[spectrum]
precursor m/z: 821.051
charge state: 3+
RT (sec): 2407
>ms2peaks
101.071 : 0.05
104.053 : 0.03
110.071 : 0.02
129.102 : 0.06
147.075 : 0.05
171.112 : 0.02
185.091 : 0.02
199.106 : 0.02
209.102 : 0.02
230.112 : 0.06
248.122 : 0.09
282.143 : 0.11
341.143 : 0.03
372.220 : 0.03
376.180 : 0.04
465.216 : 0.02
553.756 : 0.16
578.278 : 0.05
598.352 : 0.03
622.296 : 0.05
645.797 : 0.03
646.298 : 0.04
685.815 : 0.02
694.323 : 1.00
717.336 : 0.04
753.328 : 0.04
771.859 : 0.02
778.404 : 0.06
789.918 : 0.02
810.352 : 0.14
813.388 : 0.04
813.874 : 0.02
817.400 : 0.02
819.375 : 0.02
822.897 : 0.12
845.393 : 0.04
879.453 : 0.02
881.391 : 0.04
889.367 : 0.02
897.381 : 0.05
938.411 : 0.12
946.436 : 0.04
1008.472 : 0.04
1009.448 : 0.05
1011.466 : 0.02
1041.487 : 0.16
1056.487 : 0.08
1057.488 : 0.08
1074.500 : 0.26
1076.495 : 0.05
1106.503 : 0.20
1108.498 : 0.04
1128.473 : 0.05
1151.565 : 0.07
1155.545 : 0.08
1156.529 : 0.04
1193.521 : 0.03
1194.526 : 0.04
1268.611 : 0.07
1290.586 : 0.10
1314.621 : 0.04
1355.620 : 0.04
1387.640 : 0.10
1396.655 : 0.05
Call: GSKVSEEQTQPPSPAGAGMSTAMGR (99%)
Mods: none | Molecular formula: C99H165N31O38S2 | Share of listed intensity explained: 69% | Neutral mass: 2460.131 Da | Residues the ladder does not order: G1-V4, S5-E7, S20-R25
Peak labels:
622.30 → y6
753.33 → y7
810.35 → y8
881.39 → y9
938.41 → y10
1009.45 → y11
1106.50 → y12
553.76 → y12^2+
1193.52 → y13
1290.59 → y14
645.80 → y14^2+
1387.64 → y15
694.32 → y15^2+
372.22 → b4
717.34 → b7
845.39 → b8
946.44 → b9
1074.50 → b10
1268.61 → b12
1355.62 → b13
209.10 → y4-NH3^2+
685.82 → y15-NH3^2+
465.22 → b9-NH3^2+
1056.49 → b10-H2O
1057.49 → b10-NH3
817.40 → b17-H2O^2+
185.09 → int. PS
230.11 → int. QT
282.14 → int. PPS
101.07 → immonium Q
104.05 → immonium M
646.30 → y14^2+ isotope
1194.53 → y13 isotope

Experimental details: Source organism: Homo sapiens. Experimental condition: extract: whole proteome; method: triplex SILAC (light/medium/heavy), basic reversed-phase fractionation, Q Exactive; silac mix: light lenalidomide 1 uM, medium lenalidomide 10 uM, heavy DMSO; fraction: 19. The proteins underwent trypsin digestion. Peptide fragmentation: HCD.